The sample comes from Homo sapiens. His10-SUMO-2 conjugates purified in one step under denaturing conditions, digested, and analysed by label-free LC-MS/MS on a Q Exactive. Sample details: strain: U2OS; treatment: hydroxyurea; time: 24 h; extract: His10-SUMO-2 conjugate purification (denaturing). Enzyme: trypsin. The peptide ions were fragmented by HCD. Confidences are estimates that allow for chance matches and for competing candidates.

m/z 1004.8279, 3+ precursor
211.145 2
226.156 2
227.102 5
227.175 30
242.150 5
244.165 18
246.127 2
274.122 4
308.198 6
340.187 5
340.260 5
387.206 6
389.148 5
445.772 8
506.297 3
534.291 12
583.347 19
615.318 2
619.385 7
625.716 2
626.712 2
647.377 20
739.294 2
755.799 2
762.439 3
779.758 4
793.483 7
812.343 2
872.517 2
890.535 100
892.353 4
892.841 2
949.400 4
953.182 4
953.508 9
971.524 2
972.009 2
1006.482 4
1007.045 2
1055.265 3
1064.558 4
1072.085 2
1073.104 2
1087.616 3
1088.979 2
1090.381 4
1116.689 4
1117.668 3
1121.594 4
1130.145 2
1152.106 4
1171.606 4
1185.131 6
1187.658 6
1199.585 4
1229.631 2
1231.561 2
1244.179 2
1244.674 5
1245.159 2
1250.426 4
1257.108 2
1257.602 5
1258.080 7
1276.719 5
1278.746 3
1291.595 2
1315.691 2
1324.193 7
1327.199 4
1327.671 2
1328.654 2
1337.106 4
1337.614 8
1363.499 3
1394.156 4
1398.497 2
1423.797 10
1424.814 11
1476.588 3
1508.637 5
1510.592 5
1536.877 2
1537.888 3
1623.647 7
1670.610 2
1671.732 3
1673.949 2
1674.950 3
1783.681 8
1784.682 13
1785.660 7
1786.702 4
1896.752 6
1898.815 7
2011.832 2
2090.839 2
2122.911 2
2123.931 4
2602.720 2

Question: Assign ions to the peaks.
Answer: 890.535 y8; 227.175 b2; 647.377 PPLPEI internal; 583.347 y5; 244.165 y2; 534.291 PPLPE internal; 1423.797 y12; 445.772 y8^2+; 1337.614 y22^2+ isotope; 793.483 y7; 1896.752 b15; 308.198 LPP internal; 387.206 LLC(cam) internal; 1257.602 y21^2+ isotope; 227.102 PE internal; 340.187 LPE internal; 340.260 b3; 1276.719 y11; 389.148 LC(cam)D internal; 2123.931 b17 isotope; 1199.585 y20^2+; 274.122 LC(cam) internal; 1116.689 y10; 1337.106 y22^2+; 1476.588 b12; 226.156 y2-18; 1257.108 y21^2+; 211.145 LP internal; 2122.911 b17; 872.517 y8-18; 1673.949 y14; 615.318 b5; 1536.877 y13; 246.127 LC(cam)-28 internal

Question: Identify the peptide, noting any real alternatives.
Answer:
#1 LLLC(cam)DGC(cam)DDNYHIFC(cam)LLPPLPEIPK | firm, 99%

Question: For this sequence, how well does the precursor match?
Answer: The m/z calculates to 1004.8271, so the error is +0.8 ppm.